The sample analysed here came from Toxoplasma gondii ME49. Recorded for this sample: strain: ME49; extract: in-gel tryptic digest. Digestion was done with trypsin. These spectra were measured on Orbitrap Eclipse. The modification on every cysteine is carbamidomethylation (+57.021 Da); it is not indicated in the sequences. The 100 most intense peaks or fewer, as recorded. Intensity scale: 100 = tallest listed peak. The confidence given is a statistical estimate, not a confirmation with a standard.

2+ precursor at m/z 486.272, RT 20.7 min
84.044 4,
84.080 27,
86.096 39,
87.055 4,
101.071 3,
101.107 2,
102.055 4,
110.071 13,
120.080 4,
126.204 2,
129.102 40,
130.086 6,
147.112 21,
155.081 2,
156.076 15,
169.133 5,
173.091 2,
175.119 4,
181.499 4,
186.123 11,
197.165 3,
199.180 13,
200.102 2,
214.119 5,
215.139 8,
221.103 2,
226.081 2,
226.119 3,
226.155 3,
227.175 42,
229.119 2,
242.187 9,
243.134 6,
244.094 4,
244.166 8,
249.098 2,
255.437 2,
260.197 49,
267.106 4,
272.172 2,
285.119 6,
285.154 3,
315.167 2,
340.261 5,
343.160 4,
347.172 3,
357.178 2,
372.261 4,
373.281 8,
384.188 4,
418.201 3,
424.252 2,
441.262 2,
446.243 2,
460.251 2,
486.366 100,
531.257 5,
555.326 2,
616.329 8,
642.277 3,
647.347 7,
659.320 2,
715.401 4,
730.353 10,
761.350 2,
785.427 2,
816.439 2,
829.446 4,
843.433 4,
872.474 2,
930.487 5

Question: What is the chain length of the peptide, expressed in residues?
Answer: 8 residues in total.

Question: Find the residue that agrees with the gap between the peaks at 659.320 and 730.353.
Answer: They sit 71.033 apart, and that matches alanine (A) (residue mass 71.037).

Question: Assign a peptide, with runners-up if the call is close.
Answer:
#1 KLAQFVEH | high

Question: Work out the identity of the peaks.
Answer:
imm. E-H2O: 84.044
imm. K-NH3: 84.080
imm. L/I: 86.096
imm. Q: 101.071
a1: 101.107
imm. E: 102.055
imm. H: 110.071
imm. F: 120.080
y1: 156.076
b2: 242.187
y2-H2O: 267.106
y2: 285.119
int(AQF): 347.172
y3: 384.188
b4-NH3: 424.252
int(AQFV): 446.243
y4: 531.257
y5: 659.320
y6: 730.353
y7: 843.433
Probable second peptide in the scan: IENVATNVEDKPK [z=3] - y1 147.112, b2 243.134, y2 244.166, b3 357.178, y3 372.261, y5 616.329, y6 715.401, y7 829.446, y8 930.487